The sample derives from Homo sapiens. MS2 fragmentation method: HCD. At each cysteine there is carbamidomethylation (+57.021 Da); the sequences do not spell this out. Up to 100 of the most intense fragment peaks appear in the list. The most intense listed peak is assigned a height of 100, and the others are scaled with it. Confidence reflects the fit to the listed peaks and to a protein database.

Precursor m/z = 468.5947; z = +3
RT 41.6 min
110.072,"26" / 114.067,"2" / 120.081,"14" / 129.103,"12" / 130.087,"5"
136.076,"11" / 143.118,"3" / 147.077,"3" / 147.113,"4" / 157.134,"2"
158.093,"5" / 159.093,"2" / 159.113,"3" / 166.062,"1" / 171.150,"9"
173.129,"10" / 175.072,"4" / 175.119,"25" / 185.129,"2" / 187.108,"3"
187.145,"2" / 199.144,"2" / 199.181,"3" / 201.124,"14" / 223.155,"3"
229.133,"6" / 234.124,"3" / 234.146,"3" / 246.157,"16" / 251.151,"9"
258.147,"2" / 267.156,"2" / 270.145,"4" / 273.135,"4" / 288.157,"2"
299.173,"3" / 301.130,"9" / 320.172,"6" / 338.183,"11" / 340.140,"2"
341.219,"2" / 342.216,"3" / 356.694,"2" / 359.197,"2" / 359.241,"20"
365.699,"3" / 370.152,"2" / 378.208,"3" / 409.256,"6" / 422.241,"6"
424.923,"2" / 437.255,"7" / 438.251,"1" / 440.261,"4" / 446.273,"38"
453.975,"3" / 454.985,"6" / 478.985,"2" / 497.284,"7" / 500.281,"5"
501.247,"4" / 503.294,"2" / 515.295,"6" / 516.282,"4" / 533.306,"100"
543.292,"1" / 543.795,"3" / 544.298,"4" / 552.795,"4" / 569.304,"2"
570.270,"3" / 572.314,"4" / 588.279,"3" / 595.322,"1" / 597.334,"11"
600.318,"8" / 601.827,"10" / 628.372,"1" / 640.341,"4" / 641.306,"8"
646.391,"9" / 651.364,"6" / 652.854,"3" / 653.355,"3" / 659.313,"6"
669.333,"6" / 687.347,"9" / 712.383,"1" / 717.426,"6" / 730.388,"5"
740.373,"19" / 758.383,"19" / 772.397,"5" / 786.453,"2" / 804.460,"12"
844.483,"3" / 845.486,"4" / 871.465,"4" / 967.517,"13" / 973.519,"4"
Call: VSLHYSALSSLAR
Match confidence: 0.99
Molecular formula: C62H102N18O19; Precursor error: +3.8 ppm; Backbone bonds with an ion: 12 of 12; Source protein: Protein FAM43A (FAM43A, Q8N2R8); Species: Homo sapiens; Precursor neutral mass: 1402.762 Da
Annotation:
| m/z | ion |
|---|---|
| 533.31 | y5 |
| 446.27 | y4 |
| 110.07 | imm(H) |
| 175.12 | y1 |
| 359.24 | y3 |
| 758.38 | b7 |
| 740.37 | b7-H2O |
| 246.16 | y2 |
| 201.12 | internal SL |
| 967.52 | y9 |
| 804.46 | y8 |
| 136.08 | imm(Y) |
| 338.18 | internal SLH |
| 173.13 | internal SL-CO |
| 646.39 | y6 |
| 251.15 | internal LH |
| 687.35 | b6 |
| 301.13 | internal HY |
| 600.32 | b5 |
| 437.26 | b4 |
| 229.13 | y2-NH3 |
| 320.17 | internal SLH-H2O |
| 515.30 | y5-H2O |
| 409.26 | a4 |
| 717.43 | y7 |
| 669.33 | b6-H2O |
| 730.39 | a7 |
| 158.09 | y1-NH3 |
| 552.80 | y10++ |
| 270.15 | internal LSS-H2O |
| 501.25 | internal SLHY |
| 871.47 | b8 |
| 273.14 | internal HY-CO |
| 516.28 | y5-NH3 |
| 175.07 | internal SS |
| 147.08 | internal SS-CO |
| 653.36 | y12++ M+1 |
| 159.11 | a2 |
| 543.80 | y10-H2O++ |
| 342.22 | y3-NH3 |
| 652.85 | y12++ |
| 187.11 | b2 |
| 223.16 | internal LH-CO |
| 157.13 | internal AL-CO |
| 786.45 | y8-H2O |
| 288.16 | internal LSS |
| 267.16 | y5++ |
| 185.13 | internal AL |